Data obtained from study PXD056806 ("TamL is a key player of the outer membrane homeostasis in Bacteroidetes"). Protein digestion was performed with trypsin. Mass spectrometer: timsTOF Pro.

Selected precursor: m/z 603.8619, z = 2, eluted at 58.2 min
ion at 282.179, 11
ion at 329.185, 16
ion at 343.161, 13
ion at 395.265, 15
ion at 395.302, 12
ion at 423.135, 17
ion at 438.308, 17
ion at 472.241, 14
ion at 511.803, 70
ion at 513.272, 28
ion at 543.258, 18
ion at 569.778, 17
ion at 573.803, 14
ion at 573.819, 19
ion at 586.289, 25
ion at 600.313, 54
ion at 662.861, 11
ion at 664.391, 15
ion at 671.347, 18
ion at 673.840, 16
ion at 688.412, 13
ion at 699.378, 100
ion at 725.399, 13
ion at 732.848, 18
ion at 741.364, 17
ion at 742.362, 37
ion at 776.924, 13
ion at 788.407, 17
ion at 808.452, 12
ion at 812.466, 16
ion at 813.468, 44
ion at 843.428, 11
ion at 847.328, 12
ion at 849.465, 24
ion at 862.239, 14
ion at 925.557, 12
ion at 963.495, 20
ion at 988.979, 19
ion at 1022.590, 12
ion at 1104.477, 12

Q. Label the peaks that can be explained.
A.
  282.179 b3
  395.265 b4
  511.803 y10 2+
  513.272 y5
  600.313 y6
  699.378 y7
  812.466 y8
  925.557 y9
  1022.590 y10

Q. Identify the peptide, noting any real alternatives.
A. {"LAPLLVSSPGPR": "99%"}

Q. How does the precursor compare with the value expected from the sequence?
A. Taking 603.8639 as the calculated m/z, the error equals -3.3 ppm.

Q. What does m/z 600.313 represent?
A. It is y6 at m/z 600.313: the last 6 residues (SSPGPR), charge 1+.

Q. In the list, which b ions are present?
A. b3 and b4.

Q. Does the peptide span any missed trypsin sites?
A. Zero.